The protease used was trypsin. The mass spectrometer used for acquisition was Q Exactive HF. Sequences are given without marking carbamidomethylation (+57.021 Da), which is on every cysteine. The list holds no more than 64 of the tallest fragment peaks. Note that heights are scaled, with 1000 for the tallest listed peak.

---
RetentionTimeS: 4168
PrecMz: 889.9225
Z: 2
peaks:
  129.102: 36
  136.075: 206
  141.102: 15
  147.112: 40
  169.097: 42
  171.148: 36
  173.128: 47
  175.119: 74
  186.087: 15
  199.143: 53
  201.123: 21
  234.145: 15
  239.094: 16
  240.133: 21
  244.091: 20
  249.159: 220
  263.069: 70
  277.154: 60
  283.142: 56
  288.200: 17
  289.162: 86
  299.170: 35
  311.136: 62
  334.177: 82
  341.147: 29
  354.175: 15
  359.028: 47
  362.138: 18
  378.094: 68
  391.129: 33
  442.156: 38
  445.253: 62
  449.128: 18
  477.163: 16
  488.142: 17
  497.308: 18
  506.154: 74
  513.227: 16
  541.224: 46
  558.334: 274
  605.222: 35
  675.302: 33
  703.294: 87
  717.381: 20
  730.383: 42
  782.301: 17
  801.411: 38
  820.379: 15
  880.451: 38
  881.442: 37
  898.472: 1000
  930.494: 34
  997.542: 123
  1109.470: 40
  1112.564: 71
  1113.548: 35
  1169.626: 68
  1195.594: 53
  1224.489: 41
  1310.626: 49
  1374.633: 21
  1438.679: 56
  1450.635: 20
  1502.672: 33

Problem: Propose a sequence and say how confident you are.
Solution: YIGADM(+15.99)DVPAGDIGVGGR [secure]

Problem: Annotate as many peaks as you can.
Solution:
mz,ion
136.075,imm. Y
141.102,PA-CO internal
169.097,PA internal
175.119,y1
244.091,GAD internal
249.159,a2
263.069,DM(+15.99) internal
277.154,b2
289.162,y3
334.177,b3
341.147,PAGD internal
362.138,M(+15.99)DV internal
378.094,DM(+15.99)D internal
391.129,GADM(+15.99) internal
445.253,y5
449.128,ADM(+15.99)D internal
477.163,DM(+15.99)DV internal
558.334,y6
730.383,y8
782.301,b7
801.411,y9
880.451,y10-H2O
881.442,y10-H2O 13C
898.472,y10
997.542,y11
1112.564,y12
1310.626,y14-CH4SO
1374.633,y14
1438.679,y16-CH4SO
1502.672,y16
Probable co-eluting peptide: VVLGQPAAASDDAEATPAANVNTANAVK (3+), giving y1 147.112, b2 199.143, b5 497.308, y7 717.381, y9 930.494, y12 1169.626, b13 1195.594